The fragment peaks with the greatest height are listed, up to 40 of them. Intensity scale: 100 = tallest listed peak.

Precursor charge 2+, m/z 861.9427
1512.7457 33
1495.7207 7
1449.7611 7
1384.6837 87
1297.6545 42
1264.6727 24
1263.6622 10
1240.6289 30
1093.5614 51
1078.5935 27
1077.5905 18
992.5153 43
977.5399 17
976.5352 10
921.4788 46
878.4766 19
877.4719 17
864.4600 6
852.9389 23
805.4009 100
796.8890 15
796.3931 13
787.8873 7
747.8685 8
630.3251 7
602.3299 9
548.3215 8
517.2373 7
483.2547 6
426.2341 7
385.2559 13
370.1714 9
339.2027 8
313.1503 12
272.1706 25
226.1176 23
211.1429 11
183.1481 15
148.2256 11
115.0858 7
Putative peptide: LPQSGFTAGNTTYLPR
Est. probability: 99%
Modified residues: none | Formula: C77H119N21O24 | Monoisotopic mass: 1721.8737 Da | Bond coverage: 12 of 15 | Residues the ladder does not order: N10-T12, P15-R16
Peak labels:
1512.7457 33 (y14)
1495.7207 7 (y14-NH3)
1449.7611 7 (n/a)
1384.6837 87 (y13)
1297.6545 42 (y12)
1264.6727 24 (n/a)
1263.6622 10 (n/a)
1240.6289 30 (y11)
1093.5614 51 (y10)
1078.5935 27 (n/a)
1077.5905 18 (n/a)
992.5153 43 (y9)
977.5399 17 (n/a)
976.5352 10 (n/a)
921.4788 46 (y8)
878.4766 19 (n/a)
877.4719 17 (n/a)
864.4600 6 (y7)
852.9389 23 (p-H2O^2)
805.4009 100 (y15^2)
796.8890 15 (y15-NH3^2)
796.3931 13 (y15-H2O^2)
787.8873 7 (n/a)
747.8685 8 (y14-H2O^2)
630.3251 7 (b6)
602.3299 9 (a6)
548.3215 8 (y4)
517.2373 7 (int(PQSGF))
483.2547 6 (b5)
426.2341 7 (b4)
385.2559 13 (y3)
370.1714 9 (int(PQSG))
339.2027 8 (b3)
313.1503 12 (int(PQS))
272.1706 25 (y2)
226.1176 23 (int(PQ))
211.1429 11 (b2)
183.1481 15 (a2)
148.2256 11 (n/a)
115.0858 7 (n/a)

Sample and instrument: The study's record names Yarrowia lipolytica and Rhodotorula toruloides. The sample: strain: IFO0880; material: cells; method: label-free data-dependent acquisition, Orbitrap Fusion Lumos. For digestion, trypsin was used. Spectra were acquired by HCD fragmentation.